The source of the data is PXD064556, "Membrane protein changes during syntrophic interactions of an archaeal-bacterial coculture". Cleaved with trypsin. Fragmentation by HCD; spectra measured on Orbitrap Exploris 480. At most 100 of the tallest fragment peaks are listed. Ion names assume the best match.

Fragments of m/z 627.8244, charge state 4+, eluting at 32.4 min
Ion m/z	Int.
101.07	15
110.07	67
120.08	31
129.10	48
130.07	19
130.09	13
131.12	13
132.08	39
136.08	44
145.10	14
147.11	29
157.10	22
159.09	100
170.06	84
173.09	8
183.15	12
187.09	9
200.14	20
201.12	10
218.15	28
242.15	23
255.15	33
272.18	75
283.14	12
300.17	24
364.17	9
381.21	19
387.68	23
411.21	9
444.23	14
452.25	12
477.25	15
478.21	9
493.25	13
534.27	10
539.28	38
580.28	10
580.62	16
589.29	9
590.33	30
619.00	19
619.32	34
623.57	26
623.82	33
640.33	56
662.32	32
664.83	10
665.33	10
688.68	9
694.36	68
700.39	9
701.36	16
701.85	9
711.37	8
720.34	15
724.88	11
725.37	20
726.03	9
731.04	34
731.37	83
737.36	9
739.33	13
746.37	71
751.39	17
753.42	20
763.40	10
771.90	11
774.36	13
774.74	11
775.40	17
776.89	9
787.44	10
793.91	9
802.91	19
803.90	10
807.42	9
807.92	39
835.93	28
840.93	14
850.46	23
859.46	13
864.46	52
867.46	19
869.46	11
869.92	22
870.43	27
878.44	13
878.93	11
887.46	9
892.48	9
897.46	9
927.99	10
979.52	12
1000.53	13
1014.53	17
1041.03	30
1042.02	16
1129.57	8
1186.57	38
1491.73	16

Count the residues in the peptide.
It has 22 residues.

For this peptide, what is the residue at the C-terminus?
Lysine, K.

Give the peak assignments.
imm(W) at 159.09 | a2 at 272.18 | y14++ at 746.37 | y19+++ at 694.36 | imm(H) at 110.07 | y6 at 640.33 | y1-H2O at 129.10 | imm(Y) at 136.08 | y11 at 1186.57 | y5 at 539.28 | prec-NH3++++ isotope at 623.82 | y12++ at 662.32 | imm(F) at 120.08 | y19++ at 1041.03 | internal-PEHLI at 590.33 | y1 at 147.11 | y2 at 218.15 | prec-NH3++++ at 623.57 | b2 at 300.17 | internal-LQ at 242.15 | b6-NH3++ at 387.68 | b15-NH3++ at 869.92 | y7 at 753.42 | y2-H2O at 200.14 | y3 at 381.21 | y15++ at 802.91 | y17+++ at 619.00 | y8 at 867.46 | y9 at 1014.53 | y14 at 1491.73 | internal-PEHL at 477.25 | imm(Q) at 101.07 | b7-NH3++ at 444.23 | b6-NH3 at 774.36 | y1-NH3 at 130.09 | y16++ at 859.46 | b8-NH3 at 1000.53 | b15++ at 878.44 | y4 at 452.25 | y21+++ at 774.74 | y2-NH3 at 201.12 | y17++ at 927.99 | internal-PEH at 364.17 | y14-H2O++ at 737.36 | y15-H2O++ at 793.91 | internal-PAHGD at 478.21 | b3-NH3 at 411.21 | y10 at 1129.57

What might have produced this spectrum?
WLQPEHLIPAHGDFNLTSAYAK
P(correct): 0.99